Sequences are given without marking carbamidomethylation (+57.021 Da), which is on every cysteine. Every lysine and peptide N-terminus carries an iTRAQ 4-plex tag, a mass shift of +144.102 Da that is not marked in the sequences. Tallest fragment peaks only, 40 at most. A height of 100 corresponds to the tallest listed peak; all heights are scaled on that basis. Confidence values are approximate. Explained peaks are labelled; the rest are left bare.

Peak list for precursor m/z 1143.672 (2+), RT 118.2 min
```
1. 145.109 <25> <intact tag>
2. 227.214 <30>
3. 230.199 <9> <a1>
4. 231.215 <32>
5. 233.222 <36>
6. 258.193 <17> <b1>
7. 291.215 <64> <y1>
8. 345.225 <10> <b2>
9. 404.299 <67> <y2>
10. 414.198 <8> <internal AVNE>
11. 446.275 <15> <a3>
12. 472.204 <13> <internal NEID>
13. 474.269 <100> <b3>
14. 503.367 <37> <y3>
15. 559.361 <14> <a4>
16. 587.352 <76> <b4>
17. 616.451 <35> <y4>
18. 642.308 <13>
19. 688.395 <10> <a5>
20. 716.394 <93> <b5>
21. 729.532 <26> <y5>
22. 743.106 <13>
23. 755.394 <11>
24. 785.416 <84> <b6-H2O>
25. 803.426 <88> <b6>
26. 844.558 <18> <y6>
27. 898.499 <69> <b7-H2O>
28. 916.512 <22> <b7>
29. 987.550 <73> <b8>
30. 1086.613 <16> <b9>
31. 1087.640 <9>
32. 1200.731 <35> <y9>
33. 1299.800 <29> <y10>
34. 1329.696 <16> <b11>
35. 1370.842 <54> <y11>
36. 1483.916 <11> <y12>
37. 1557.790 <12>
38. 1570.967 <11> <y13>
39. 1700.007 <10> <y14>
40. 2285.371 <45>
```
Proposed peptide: LSELESIAVNEIDILVLK [0.99]
Monoisotopic mass: 2285.3337 Da | Order not fixed by the main ion series: N10-E11

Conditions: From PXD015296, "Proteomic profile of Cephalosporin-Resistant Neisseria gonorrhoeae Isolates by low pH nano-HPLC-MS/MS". Sample from Neisseria gonorrhoeae. The sample: material: cells; medium: GC agar; time: 20 h growth; extract: whole-cell lysate, tryptic peptides; itraq channels: reference strain ATCC 49226 (114) and three cephalosporin-resistant clinical isolates (115, 116, 117). Protein cleavage by trypsin. The instrument used was Q Exactive.